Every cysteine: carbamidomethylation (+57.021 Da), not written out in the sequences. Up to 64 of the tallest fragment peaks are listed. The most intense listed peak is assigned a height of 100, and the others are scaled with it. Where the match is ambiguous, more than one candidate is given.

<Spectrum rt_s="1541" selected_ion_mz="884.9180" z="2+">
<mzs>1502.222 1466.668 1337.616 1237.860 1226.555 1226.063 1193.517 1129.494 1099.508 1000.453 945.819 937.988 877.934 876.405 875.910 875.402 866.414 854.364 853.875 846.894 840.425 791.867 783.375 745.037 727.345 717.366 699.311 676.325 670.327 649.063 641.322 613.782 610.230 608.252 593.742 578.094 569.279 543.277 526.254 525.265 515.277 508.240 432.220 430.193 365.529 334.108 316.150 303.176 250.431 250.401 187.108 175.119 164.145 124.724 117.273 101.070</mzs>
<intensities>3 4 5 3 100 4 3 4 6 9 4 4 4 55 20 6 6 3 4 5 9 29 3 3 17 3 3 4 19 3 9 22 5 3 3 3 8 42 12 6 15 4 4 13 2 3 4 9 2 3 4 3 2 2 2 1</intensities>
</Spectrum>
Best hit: SVENLPECGITHEQR
ID confidence: 99%
Modifications: only the fixed ones | Elemental formula: C72H117N23O27S | Monoisotopic mass: 1767.8210 Da | Precursor error: +0.3 ppm | Bonds covered: 11 of 14 | Residues whose order the peaks leave open: S1-V2, P6-E7, G9-I10
Matched peaks: 101.07 (immonium Q), 175.12 (y1), 187.11 (b2), 303.18 (y2), 316.15 (b3), 430.19 (b4), 432.22 (y3), 525.27 (b5-H2O), 526.25 (b5-NH3), 543.28 (b5), 569.28 (y4), 613.78 (y10²⁺), 670.33 (y5), 727.35 (y12²⁺), 791.87 (y13²⁺), 840.43 (y7), 875.91 (prec-H2O²⁺), 876.41 (prec-NH3²⁺), 1000.45 (y8), 1099.51 (b10), 1226.56 (y10), 1337.62 (b12), 1466.67 (b13)

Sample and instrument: Sample details: run type: standard. Spectra were acquired by HCD fragmentation. Material: synthetic peptides.